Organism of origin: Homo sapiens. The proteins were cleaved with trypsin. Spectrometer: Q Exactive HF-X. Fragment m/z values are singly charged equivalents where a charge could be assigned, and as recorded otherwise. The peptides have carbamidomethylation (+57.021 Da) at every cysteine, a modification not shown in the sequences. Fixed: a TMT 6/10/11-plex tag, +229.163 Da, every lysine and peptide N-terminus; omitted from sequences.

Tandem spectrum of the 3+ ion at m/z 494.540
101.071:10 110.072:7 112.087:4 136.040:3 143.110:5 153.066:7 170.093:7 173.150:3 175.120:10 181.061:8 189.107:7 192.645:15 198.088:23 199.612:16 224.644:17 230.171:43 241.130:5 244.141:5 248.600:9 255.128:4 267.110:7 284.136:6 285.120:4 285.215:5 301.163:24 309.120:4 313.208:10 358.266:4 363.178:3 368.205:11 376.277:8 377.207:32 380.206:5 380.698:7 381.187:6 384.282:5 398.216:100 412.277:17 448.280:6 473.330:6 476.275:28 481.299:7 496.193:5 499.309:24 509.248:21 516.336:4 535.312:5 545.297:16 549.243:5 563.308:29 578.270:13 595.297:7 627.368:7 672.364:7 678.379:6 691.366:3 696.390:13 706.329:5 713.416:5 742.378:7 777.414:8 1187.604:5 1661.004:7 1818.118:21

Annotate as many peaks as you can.
175.12,y1
496.19,y4
248.60,y4 2+
377.21,b1
476.28,b2
563.31,b3
691.37,b4
244.14,y2-H3PO4
301.16,y3-H3PO4
398.22,y4-H3PO4
199.61,y4-H3PO4 2+
412.28,b2-CH4SO
499.31,b3-CH4SO
545.30,b3-H2O
627.37,b4-CH4SO
448.28,a2
535.31,a3
101.07,imm Q
112.09,imm R-NH3
230.17,cleaved tag

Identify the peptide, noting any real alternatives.
M(ox)VSQS(ph)QPGS(ph)R (high, 98%)